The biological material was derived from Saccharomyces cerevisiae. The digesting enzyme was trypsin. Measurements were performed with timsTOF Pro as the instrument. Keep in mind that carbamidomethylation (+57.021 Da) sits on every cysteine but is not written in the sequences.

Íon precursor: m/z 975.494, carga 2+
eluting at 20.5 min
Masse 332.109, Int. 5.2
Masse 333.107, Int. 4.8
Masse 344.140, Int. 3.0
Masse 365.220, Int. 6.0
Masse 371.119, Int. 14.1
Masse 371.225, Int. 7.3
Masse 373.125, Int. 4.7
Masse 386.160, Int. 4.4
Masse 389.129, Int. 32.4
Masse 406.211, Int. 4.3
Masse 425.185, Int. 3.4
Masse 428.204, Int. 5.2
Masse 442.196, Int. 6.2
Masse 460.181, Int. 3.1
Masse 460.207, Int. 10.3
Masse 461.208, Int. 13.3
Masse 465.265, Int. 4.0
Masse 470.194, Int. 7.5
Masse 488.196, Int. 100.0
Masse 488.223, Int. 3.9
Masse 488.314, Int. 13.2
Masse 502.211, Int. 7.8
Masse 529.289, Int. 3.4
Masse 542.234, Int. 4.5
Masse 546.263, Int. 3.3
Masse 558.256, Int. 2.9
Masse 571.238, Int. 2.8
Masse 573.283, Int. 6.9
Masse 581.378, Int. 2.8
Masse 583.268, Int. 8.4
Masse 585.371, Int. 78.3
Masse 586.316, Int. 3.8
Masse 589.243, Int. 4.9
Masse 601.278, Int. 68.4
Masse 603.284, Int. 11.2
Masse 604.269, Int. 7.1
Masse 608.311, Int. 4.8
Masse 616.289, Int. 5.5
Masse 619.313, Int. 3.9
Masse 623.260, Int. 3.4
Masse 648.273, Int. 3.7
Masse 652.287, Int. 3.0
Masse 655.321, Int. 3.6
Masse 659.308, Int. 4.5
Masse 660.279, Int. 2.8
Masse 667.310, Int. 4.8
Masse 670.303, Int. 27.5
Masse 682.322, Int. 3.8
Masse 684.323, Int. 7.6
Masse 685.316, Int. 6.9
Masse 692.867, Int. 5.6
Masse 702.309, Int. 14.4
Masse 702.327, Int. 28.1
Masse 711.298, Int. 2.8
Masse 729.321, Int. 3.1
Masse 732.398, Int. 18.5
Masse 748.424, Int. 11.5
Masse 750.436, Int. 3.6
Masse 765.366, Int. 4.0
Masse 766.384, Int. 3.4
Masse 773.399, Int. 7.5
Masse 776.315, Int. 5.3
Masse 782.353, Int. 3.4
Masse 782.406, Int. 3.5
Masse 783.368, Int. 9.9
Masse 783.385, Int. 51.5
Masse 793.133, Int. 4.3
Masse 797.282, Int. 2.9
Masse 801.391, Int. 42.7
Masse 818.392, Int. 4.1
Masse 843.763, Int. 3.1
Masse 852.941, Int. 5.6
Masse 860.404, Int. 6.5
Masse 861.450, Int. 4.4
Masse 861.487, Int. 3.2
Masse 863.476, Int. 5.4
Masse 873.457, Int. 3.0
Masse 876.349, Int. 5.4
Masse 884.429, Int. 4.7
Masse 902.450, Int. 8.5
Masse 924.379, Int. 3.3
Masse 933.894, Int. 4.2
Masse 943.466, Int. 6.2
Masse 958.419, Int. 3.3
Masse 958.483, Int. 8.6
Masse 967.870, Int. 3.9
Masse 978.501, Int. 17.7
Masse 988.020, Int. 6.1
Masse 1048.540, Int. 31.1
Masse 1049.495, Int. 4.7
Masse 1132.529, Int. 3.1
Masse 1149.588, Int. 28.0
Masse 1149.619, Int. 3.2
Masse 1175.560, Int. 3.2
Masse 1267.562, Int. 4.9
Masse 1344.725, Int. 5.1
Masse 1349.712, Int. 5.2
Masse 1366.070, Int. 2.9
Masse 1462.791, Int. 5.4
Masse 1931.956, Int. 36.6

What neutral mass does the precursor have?
Neutral mass = 2 × (m/z − 1.00728) = 1948.973 Da.

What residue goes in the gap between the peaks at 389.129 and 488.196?
Taking the difference yields 99.067, in agreement with valine (V), residue mass 99.068.

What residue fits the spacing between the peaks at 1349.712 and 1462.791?
Peak-to-peak difference 113.079; matches leucine or isoleucine (L/I), residue mass 113.084.

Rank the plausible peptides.
DDTGVITVTADNYPLLSR
Match confidence: almost certain, 99%

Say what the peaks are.
b3 at 332.109; b4-18 at 371.119; internal-TGVI at 371.225; b4 at 389.129; b5-18 at 470.194; b5 at 488.196; y4 at 488.314; a6 at 573.283; b6-18 at 583.268; y5 at 585.371; b6 at 601.278; b7-18 at 684.323; b7 at 702.327; y6 at 748.424; a8 at 773.399; b8-18 at 783.385; b8 at 801.391; b9-18 at 884.429; b9 at 902.450; y9 at 1048.540; y10 at 1149.588; y12 at 1349.712; y13 at 1462.791

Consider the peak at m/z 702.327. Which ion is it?
m/z: 702.327 | Ion: b7 | Description: the first 7 residues (DDTGVIT), charge 1+